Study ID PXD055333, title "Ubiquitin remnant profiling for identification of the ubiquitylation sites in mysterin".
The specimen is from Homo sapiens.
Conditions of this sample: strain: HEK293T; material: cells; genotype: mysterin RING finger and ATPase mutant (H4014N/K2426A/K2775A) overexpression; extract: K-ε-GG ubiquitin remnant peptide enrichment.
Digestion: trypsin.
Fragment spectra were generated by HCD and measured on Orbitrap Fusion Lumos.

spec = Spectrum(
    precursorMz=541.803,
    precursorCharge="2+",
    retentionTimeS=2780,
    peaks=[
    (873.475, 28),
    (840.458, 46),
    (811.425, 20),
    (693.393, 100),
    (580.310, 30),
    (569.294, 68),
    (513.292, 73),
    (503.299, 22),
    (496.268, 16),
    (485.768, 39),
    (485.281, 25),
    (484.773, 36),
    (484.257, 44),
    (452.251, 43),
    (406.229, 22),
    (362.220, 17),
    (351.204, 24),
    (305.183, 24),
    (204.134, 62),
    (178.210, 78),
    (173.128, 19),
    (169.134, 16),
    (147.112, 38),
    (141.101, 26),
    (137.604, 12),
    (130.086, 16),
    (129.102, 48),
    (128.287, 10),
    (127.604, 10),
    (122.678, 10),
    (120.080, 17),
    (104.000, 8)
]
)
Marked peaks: [(147.112, "y1"), (204.134, "y2"), (351.204, "y3"), (452.251, "y4"), (580.310, "y5"), (693.393, "y6"), (840.458, "y7"), (503.299, "b3"), (129.102, "y1-H2O"), (130.086, "y1-NH3"), (485.281, "b3-H2O"), (362.220, "a2"), (120.080, "imm F")]
Leading candidate: K[GG]FIQTFGK (0.99)
PTMs: a diglycine remnant of ubiquitin on K1; Molecular formula: C51H79N13O13; Share of listed intensity explained: 46%; Protein: DNA-dependent protein kinase catalytic subunit (PRKDC, P78527); Protein's organism: Homo sapiens